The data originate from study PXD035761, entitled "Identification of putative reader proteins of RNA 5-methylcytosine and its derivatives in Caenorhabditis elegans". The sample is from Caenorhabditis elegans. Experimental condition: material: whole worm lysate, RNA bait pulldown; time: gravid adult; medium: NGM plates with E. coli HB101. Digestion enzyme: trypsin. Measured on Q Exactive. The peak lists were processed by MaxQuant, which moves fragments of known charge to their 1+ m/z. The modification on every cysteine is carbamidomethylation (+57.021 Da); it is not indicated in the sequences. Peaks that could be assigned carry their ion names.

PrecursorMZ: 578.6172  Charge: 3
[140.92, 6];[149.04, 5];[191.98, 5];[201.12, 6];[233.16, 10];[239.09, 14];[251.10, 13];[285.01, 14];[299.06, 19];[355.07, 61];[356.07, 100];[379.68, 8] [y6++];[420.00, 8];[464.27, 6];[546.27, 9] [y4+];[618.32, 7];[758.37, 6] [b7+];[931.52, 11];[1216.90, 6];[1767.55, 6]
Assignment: KDDRVSGFAPDGWQR, 60%